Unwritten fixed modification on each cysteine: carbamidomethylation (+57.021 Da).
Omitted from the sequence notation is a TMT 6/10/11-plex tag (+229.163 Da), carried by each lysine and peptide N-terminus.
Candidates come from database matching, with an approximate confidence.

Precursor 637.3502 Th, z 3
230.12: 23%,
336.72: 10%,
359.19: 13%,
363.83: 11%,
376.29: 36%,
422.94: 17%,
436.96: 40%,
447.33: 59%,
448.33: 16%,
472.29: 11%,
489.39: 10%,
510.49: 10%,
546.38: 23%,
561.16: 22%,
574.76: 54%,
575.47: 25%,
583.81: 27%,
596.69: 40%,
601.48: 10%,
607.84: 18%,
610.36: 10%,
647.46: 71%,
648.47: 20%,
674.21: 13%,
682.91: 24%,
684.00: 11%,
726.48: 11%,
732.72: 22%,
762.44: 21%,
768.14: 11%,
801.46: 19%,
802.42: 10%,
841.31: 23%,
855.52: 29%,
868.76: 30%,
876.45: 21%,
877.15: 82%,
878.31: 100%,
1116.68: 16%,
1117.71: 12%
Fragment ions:
376.29,y(1)+ +K
447.33,y(2)+ +A
546.38,y(3)+ +V
647.46,y(4)+ +T
762.44,y(5)+ +D
336.72,b(4)++
436.96,b(6)++ +AE
510.49,b(7)++ +F
574.76,b(8)++ +E
682.91,b(10)++ +DT
732.72,b(11)++ +V
768.14,b(12)++ +A
359.19,y(1)-NH3+
726.48,b(5)-NH3+
448.33,y(2)+ iso1
648.47,y(4)+ iso1
Best hit: ATNRAEFEDTVAK [confident]
Modifications: only the fixed ones | Share of listed intensity explained: 43% | Cleavages seen: 8 of 12 | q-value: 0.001 | Protein's organism: Pelagomonas calceolata | Neutral mass: 1909.029 Da

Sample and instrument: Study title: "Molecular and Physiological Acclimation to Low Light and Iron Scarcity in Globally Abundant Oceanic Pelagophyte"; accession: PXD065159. Sample origin: Pelagomonas calceolata. Recorded for this sample: strain: CCMP1756; material: cells; medium: Aquil synthetic seawater; mixed conditions: iron replete, deplete and resupply at high and low light, day and night, plus pooled reference; fraction: 4. Digestion: trypsin. Spectra were acquired by CID fragmentation; the instrument was LTQ Orbitrap Velos. MS2 resolution: low (0.5 m/z tolerance).